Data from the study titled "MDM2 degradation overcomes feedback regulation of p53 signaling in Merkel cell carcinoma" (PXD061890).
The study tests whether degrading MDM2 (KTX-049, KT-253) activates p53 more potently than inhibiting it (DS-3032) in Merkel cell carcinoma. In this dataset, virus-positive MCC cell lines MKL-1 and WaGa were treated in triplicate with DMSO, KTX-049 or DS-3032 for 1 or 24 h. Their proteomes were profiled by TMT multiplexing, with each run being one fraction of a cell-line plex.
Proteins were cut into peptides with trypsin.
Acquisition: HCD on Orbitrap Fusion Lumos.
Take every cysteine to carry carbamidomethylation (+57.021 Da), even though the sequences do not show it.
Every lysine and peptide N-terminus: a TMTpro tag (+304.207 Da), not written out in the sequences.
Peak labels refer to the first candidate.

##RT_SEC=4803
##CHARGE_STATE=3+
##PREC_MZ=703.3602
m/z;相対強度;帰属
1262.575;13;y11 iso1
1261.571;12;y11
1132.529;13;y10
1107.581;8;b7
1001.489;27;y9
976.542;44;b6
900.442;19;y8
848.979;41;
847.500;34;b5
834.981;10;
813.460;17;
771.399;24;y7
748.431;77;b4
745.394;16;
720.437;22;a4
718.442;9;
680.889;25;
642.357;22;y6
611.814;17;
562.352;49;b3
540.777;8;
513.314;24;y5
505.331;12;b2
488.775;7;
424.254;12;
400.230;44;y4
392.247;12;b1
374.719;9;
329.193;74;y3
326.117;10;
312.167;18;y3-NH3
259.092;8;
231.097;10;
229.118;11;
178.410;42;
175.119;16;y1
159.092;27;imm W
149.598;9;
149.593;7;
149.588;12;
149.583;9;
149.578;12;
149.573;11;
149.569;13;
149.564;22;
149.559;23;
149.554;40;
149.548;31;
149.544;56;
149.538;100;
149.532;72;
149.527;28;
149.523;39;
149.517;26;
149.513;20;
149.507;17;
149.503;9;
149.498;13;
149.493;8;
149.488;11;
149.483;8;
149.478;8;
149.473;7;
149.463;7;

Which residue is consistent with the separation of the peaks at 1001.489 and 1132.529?
The distance between the peaks is 131.040, which fits the residue mass of methionine (M), 131.040.

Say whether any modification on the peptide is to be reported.
None to report.

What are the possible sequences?
SLGWVEMTEEELAPGR
Match confidence: 0.99

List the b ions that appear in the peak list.
b1, b2, b3, b4, b5, b6 and b7.